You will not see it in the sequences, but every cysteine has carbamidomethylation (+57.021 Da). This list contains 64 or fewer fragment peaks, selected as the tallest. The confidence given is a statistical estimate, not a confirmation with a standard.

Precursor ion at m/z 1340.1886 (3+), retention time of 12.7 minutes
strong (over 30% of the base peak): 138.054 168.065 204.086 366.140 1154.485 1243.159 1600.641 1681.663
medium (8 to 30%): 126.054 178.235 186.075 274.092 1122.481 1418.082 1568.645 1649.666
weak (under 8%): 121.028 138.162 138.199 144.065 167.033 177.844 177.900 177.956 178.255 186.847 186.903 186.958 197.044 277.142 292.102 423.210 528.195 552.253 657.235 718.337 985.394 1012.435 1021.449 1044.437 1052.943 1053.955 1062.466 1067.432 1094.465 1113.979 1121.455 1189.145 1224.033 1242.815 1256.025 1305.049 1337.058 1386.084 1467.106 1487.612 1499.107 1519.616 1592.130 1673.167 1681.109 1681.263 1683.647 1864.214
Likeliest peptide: unknown

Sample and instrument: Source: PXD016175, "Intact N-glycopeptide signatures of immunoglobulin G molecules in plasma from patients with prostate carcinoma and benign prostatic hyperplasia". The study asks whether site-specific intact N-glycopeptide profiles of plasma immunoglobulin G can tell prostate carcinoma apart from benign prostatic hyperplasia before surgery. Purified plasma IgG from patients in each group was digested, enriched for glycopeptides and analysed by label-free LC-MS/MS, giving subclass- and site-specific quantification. Conditions of this sample: organism: Homo sapiens; material: blood plasma, purified IgG; clinical group: benign prostatic hyperplasia; extract: HILIC N-glycopeptide enrichment. The sample was digested using trypsin. Spectra were recorded on Orbitrap Fusion Lumos using HCD fragmentation.